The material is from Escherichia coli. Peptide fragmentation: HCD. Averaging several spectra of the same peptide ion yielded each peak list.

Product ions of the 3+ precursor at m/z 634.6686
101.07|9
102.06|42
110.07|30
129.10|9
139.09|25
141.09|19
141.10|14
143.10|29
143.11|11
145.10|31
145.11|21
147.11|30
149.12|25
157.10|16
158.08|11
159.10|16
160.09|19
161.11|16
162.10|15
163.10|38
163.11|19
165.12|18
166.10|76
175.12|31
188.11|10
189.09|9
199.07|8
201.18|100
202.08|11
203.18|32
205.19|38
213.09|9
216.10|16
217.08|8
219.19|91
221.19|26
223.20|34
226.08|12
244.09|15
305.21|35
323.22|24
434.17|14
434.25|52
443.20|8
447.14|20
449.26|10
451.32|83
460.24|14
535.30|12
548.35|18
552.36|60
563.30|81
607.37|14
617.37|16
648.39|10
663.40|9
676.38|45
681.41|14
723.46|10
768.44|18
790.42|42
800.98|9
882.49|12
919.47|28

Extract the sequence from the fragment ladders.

The uncharged mass of the precursor at m/z 634.6686 (3+) is 1900.984 Da.

y series from the C-terminal end, starting value H2O + H+ (19.018):
y1 451.32: +432.30 = K(+304.21)
y2 552.36: +101.04 = T
y3 681.41: +129.05 = E
y4 768.44: +87.03 = S
y5 882.49: +114.05 = N
From the final y ion to the full peptide (MH+): 1019.50 = a gap of unknown composition

b ions: N-terminus first, starting mass one proton (1.007):
b1 434.25: +433.24 = E with the terminal +304.21
b2 563.30: +129.05 = E
b3 676.38: +113.08 = L/I
b4 790.42: +114.04 = N
b5 919.47: +129.05 = E

Given the precursor mass, the b ion at 919.47 and the y ion at 882.49 break bonds that are 101.04 apart: T

The matched peptide is [iTRAQ8plex]-EELNETNSETK[iTRAQ8plex], calculated mass 1900.984 Da. The masses do not tell L from I, so that choice is not read from the ladders.

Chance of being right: 99%
Fragment matches: 102.06 = imm. E; 305.21 = cleaved tag; 434.25 = b1+; 451.32 = y1+; 535.30 = a2+; 552.36 = y2+; 563.30 = b2+; 648.39 = a3+; 663.40 = y3-H2O+; 676.38 = b3+; 681.41 = y3+; 768.44 = y4+; 790.42 = b4+; 882.49 = y5+; 919.47 = b5+